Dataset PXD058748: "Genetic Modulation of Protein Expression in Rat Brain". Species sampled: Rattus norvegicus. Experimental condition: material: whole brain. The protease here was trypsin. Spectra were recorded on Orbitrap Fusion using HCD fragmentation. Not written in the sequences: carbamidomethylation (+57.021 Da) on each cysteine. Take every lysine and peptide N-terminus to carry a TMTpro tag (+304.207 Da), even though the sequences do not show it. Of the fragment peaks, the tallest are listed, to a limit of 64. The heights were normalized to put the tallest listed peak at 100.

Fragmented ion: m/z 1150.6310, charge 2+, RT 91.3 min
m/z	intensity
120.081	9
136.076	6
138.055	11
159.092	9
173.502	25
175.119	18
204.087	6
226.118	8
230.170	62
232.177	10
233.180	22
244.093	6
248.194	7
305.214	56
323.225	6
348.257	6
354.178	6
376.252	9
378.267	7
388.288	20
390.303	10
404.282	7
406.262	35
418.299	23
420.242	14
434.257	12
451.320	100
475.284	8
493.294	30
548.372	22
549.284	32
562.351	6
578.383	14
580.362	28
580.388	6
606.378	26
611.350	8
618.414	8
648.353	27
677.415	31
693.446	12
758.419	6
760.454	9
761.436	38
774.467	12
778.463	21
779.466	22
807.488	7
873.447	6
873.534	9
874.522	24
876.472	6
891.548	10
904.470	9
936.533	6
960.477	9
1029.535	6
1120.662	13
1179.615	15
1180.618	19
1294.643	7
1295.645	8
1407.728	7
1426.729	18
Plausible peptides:
1) EDVLLPQQLSDFCK: 99%
Formula: C90[13C]14H168N20[15N]4O31S
Calculated monoisotopic mass: 2299.2379 Da
Bonds covered: 10 of 13
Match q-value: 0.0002
Taxon: Rattus norvegicus
Residues whose order the peaks leave open: P6-L9
Labelled peaks:
120.081	9	immonium F
136.076	6	?
138.055	11	?
159.092	9	?
173.502	25	?
175.119	18	?
204.087	6	?
226.118	8	?
230.170	62	?
232.177	10	?
233.180	22	?
244.093	6	?
248.194	7	?
305.214	56	cleaved tag
323.225	6	?
348.257	6	?
354.178	6	int PQQ
376.252	9	?
378.267	7	?
388.288	20	?
390.303	10	?
404.282	7	?
406.262	35	a1
418.299	23	?
420.242	14	?
434.257	12	b1
451.320	100	y1
475.284	8	?
493.294	30	?
548.372	22	?
549.284	32	b2
562.351	6	?
578.383	14	?
580.362	28	?
580.388	6	?
606.378	26	?
611.350	8	y2
618.414	8	?
648.353	27	b3
677.415	31	?
693.446	12	?
758.419	6	y3
760.454	9	?
761.436	38	b4
774.467	12	?
778.463	21	?
779.466	22	?
807.488	7	?
873.447	6	y4
873.534	9	?
874.522	24	b5
876.472	6	?
891.548	10	?
904.470	9	?
936.533	6	?
960.477	9	y5
1029.535	6	?
1120.662	13	?
1179.615	15	?
1180.618	19	?
1294.643	7	?
1295.645	8	?
1407.728	7	?
1426.729	18	y9
Apparently also in the isolation window: TSLATILDGGEENLEK (2+), giving b2 = 493.294, y2 = 580.362, b3 = 606.378, b4 = 677.415, y3 = 693.446, b5 = 778.463, y4 = 807.488, b6 = 891.548, y5 = 936.533, y8 = 1179.615, y9 = 1294.643, y10 = 1407.728